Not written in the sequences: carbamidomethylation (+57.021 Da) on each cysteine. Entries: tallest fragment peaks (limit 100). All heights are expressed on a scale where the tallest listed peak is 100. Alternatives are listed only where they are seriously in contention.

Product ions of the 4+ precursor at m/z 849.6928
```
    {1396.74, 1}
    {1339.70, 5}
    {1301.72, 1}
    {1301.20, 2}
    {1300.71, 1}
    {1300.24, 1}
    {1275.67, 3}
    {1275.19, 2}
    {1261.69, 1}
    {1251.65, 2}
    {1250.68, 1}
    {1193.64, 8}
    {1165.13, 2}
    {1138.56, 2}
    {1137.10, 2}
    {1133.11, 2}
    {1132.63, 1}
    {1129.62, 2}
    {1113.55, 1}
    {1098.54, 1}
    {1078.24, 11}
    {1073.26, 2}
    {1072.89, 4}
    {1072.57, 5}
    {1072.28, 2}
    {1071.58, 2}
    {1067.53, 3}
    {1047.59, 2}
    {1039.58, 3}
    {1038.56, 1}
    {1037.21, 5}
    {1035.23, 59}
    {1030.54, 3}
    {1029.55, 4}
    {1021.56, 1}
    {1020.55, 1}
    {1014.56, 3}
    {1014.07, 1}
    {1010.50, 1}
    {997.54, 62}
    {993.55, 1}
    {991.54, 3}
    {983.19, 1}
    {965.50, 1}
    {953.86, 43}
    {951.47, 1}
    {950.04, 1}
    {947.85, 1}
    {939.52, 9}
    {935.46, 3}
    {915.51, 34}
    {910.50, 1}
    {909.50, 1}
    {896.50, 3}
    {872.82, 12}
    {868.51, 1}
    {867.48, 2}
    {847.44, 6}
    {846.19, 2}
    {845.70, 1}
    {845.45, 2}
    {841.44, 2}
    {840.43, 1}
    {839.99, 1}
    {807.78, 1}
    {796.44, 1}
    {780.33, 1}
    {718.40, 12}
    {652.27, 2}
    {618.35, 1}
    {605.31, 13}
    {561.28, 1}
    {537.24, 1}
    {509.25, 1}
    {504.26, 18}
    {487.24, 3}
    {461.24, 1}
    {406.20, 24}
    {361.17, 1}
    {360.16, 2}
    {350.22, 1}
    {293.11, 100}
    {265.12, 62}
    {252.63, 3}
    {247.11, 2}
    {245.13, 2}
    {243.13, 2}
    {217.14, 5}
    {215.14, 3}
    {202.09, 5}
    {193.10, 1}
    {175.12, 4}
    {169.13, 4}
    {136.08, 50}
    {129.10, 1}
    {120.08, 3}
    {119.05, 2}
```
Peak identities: y1 = 175.12, y4 = 504.26, y4²⁺ = 252.63, y5 = 605.31, y6 = 718.40, y7 = 847.44, y8 = 1010.50, y9 = 1067.53, y10 = 1138.56, y11 = 1251.65, y16²⁺ = 939.52, y18²⁺ = 1039.58, y23³⁺ = 872.82, y24³⁺ = 896.50, y25³⁺ = 915.51, y26³⁺ = 953.86, y27³⁺ = 997.54, y28³⁺ = 1035.23, y29³⁺ = 1078.24, b2 = 293.11, b3 = 406.20, b4 = 537.24, b5 = 652.27, b7 = 780.33, b20²⁺ = 1129.62, b21²⁺ = 1165.13, b22²⁺ = 1193.64, b24²⁺ = 1339.70, y4-NH3 = 487.24, a2 = 265.12, a4 = 509.25, precursor-NH3⁴⁺ = 845.45, internal-LT = 215.14, internal-IM-CO = 217.14, internal-EI = 243.13, internal-IM = 245.13, internal-IMD = 360.16, imm. F = 120.08, imm. Y = 136.08, precursor-NH3⁴⁺+i = 845.70
Putative IDs:
1) YEIMDGAPVRGESIPIRLFLAGYELTPTMR | very strong, 99%
Chemical formula: C153H243N39O44S2
Calculated monoisotopic mass: 3394.7418 Da
Precursor error: +0.1 ppm
Intensity explained: 85%
Bond coverage: 18 of 29
Neutral mass: 3394.742 Da

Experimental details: Sample origin: Homo sapiens. Peptides were generated by digestion with trypsin. These are HCD spectra.